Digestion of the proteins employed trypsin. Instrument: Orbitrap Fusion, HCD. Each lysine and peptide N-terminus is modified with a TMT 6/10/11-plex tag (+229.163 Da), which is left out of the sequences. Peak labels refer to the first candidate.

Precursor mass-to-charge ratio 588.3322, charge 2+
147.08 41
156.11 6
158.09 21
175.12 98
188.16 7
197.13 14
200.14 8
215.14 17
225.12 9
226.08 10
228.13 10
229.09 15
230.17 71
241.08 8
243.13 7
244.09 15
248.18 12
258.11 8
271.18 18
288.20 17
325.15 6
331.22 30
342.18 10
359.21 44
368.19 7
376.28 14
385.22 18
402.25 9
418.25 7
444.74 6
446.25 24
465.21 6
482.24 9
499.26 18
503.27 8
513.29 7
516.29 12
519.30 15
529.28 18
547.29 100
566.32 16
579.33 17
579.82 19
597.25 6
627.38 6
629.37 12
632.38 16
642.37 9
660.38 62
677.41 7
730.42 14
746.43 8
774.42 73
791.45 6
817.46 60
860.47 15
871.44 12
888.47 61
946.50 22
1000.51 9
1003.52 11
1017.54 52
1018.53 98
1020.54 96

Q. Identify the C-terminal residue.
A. Arginine (R)

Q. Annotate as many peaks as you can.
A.
175.12  y(1) +R
288.20  y(2) +L
402.25  y(3) +N
516.29  y(4) +N
629.37  y(5) +I
730.42  y(6) +T
817.46  y(7) +S
359.21  b(1) +E
446.25  b(2) +S
547.29  b(3) +T
660.38  b(4) +I
774.42  b(5) +N
888.47  b(6) +N
158.09  y(1)-NH3
271.18  y(2)-NH3
385.22  y(3)-NH3
499.26  y(4)-NH3
529.28  b(3)-H2O
642.37  b(4)-H2O
871.44  b(6)-NH3
331.22  a(1)
418.25  a(2)
519.30  a(3)
632.38  a(4)
746.43  a(5)
860.47  a(6)
579.33  p-H2O++
579.82  p-NH3++
197.13  int. TI-H2O
200.14  int. IN-CO
215.14  int. TI
228.13  int. IN
229.09  int. NN
342.18  int. INN
230.17  tag ion

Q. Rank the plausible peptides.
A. ESTINNLR (secure)